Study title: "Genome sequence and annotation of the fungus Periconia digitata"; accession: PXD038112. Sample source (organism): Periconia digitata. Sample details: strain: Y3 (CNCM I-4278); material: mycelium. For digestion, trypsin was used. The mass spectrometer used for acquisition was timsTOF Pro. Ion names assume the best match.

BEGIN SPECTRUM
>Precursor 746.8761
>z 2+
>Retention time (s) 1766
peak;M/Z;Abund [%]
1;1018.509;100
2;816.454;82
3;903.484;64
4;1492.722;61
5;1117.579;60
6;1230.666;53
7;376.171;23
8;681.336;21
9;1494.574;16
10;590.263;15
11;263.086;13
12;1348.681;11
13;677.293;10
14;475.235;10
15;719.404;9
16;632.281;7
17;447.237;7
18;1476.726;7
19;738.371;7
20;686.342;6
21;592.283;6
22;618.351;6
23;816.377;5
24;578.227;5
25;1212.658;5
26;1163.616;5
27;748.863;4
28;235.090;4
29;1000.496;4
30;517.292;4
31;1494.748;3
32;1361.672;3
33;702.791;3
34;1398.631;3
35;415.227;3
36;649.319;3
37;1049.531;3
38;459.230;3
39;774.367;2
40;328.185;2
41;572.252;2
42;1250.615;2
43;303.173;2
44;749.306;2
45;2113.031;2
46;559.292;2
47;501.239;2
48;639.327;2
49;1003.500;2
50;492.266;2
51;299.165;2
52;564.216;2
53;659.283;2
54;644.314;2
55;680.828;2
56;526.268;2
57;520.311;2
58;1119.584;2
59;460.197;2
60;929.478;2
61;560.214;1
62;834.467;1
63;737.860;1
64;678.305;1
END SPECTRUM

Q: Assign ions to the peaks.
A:
y3 +AGR	303.173
y6 +TTI	618.351
y7 +T	719.404
y8 +P	816.454
y9 +S	903.484
y10 +D	1018.509
y11 +V	1117.579
y11(2+)	559.292
y12 +L	1230.666
b2 +MM	263.086
b3 +L	376.171
b4 +V	475.235
b5 +D	590.263
b6 +S	677.293
y10-H2O	1000.496
y10-NH3(2+)	501.239
y12-H2O	1212.658
b5-H2O	572.252
b6-H2O	659.283
a2	235.090
precursor-H2O(2+)	737.860
precursor-NH3(2+)	738.371
internal LVD	328.185

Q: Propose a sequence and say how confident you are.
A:
1. MMLVDSPTTTIAGR (0.99)

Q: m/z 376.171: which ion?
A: That's b3 at m/z 376.171, in other words the first 3 residues (MML), charge 1+.

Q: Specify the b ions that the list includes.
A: b2, b3, b4, b5 and b6.

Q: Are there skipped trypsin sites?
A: No, none.